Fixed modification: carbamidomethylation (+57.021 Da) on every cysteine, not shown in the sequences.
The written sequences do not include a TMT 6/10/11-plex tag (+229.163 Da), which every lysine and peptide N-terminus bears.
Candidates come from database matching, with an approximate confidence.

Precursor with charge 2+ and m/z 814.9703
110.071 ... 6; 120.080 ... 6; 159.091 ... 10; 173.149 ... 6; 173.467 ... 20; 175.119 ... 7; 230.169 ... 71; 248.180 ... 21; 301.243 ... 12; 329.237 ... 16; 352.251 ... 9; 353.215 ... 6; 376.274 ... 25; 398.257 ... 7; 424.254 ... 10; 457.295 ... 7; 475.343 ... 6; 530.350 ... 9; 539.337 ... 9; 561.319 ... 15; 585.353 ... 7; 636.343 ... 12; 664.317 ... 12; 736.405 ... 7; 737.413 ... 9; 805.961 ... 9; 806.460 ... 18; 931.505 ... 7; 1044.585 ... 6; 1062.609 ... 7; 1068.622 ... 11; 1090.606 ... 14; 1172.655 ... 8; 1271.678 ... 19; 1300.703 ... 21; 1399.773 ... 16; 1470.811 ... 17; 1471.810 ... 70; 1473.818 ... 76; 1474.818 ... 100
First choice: VQQILQEYK with a sodium ion in place of a proton (+21.982 Da); the site is not settled (90%)
Organism: Chaetomium thermophilum; Neutral mass: 1627.926 Da
Ions assigned:
- 230.169: intact tag
- 376.274: y1+
- 1300.703: y8+
- 806.460: prec-NH3++
- 329.237: b1+
- 1090.606: b7+
- 301.243: a1+
- 539.337: y2+
- 805.961: prec-H2O++
- 1172.655: y7+
- 585.353: b3+
- 457.295: b2+
- 931.505: y5+
- 1062.609: a7+
- 1044.585: y6+

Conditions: This sample is of Thermochaetoides thermophila origin. Cleaved with trypsin. Instrument used: Q Exactive Plus. Fragmentation used: HCD.